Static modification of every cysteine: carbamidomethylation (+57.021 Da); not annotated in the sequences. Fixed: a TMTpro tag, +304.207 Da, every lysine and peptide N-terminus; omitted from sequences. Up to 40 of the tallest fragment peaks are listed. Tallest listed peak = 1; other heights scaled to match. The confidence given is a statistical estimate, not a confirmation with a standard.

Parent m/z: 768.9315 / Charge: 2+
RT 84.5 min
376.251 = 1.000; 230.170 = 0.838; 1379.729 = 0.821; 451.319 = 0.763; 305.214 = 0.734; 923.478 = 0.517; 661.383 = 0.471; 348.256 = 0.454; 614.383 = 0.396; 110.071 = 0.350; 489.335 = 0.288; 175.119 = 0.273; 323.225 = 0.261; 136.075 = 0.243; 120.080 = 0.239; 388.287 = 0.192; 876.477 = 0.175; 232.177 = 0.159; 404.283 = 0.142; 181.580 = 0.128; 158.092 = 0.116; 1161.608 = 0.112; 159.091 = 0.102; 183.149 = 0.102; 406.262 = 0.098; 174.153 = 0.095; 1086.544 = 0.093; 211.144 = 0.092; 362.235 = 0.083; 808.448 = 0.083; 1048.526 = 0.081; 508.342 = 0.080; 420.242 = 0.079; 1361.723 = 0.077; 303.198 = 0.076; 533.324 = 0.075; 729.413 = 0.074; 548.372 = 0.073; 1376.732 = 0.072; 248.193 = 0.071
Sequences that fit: {"ALGDFDYK": "secure"}
Formula: C59[13C]14H111N11[15N]4O20
Monoisotopic mass: 1535.8481 Da
Share of listed intensity explained: 56%
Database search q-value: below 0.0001
Taxon: Mus musculus
Observed mass: 1535.848 Da
Stretches of unproven order: G3-D4
Interpreted peaks:
376.251: b_1
451.319: y_1
305.214: intact tag
923.478: b_6
661.383: b_4
348.256: a_1
614.383: y_2
489.335: b_2
136.075: immonium Y
120.080: immonium F
876.477: y_4
1161.608: y_7
1086.544: b_7
808.448: b_5
1048.526: y_6
729.413: y_3

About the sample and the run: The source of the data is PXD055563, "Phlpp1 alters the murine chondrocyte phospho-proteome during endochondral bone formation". Sample: Mus musculus. Recorded for this sample: material: chondrocytes; extract: total protein (unenriched); fraction: 06. Protease for the digest: trypsin. Tandem mass spectra were obtained on Orbitrap Fusion Lumos.